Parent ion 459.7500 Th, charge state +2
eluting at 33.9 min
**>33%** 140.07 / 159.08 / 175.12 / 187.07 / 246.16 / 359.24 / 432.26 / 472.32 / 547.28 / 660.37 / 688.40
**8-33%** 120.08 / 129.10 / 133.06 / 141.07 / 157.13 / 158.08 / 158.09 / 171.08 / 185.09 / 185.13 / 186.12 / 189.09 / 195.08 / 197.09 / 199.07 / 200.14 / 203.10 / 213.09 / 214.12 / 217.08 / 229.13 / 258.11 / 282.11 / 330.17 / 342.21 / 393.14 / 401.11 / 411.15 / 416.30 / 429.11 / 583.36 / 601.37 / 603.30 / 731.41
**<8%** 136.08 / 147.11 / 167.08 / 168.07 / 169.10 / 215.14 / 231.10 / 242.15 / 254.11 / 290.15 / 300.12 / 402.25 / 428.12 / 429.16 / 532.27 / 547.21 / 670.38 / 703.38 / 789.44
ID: ETSELLAR
Chance of being right: 99%
Modifications: none
Molecular formula: C38H67N11O15
Calculated mass: 917.4818 Da
Share of listed intensity explained: 39%
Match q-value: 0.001
Species: Salpingoeca rosetta
Observed mass: 917.485 Da
Residues whose order the peaks leave open: none
Ion assignments:
| m/z | ion |
|---|---|
| 175.12 | y1 +R |
| 246.16 | y2 +A |
| 359.24 | y3 +L |
| 472.32 | y4 +L |
| 601.37 | y5 +E |
| 688.40 | y6 +S |
| 789.44 | y7 +T |
| 231.10 | b2 +ET |
| 158.09 | y1-NH3 |
| 229.13 | y2-NH3 |
| 342.21 | y3-NH3 |
| 583.36 | y5-H2O |
| 670.38 | y6-H2O |
| 213.09 | b2-H2O |
| 300.12 | b3-H2O |
| 429.16 | b4-H2O |
| 203.10 | a2 |
| 330.17 | int(SEL) |

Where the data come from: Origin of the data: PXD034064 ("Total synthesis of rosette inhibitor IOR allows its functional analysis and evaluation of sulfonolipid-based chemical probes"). The digesting enzyme was trypsin.